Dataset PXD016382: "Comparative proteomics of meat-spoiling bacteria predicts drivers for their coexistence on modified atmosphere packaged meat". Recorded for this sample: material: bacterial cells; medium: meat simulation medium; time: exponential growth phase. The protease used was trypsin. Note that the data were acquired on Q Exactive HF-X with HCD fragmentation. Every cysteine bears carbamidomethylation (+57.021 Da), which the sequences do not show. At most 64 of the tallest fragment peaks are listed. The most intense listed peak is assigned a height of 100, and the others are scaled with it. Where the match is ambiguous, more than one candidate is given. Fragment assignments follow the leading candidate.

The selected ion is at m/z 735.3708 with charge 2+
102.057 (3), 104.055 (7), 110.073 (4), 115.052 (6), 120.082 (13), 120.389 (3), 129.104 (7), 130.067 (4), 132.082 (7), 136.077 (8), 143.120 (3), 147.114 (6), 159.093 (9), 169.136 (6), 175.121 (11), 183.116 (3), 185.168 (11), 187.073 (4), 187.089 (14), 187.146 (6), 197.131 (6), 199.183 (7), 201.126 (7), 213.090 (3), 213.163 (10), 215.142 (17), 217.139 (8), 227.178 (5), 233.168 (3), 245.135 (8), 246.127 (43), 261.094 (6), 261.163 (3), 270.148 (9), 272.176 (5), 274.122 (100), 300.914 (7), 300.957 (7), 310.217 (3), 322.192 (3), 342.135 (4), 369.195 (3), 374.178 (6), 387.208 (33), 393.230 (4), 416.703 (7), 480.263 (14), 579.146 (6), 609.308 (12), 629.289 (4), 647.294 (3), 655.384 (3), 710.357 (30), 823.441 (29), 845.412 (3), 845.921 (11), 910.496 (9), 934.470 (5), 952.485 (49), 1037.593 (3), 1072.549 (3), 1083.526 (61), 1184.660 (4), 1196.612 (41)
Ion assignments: 175.121 [y1]; 322.192 [y2]; 393.230 [y3]; 480.263 [y4]; 609.308 [y5]; 710.357 [y6]; 823.441 [y7]; 952.485 [y8]; 1083.526 [y9]; 1196.612 [y10]; 274.122 [b2]; 387.208 [b3]; 647.294 [b5]; 934.470 [y8-18]; 369.195 [b3-18]; 629.289 [b5-18]; 246.127 [a2]; 187.146 [int LT-28]; 197.131 [int LT-18]; 215.142 [int LT]; 217.139 [int LM-28]; 245.135 [int LM]; 261.094 [int ME]; 374.178 [int LME]; 102.057 [imm E]; 104.055 [imm M]; 120.082 [imm F]; 159.093 [imm W]
First choice: SWLMELTESAFR - confident, 99%
Precursor error: +17.0 ppm
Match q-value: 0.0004
Measured neutral mass: 1468.727 Da
Order not fixed by the main ion series: S1-W2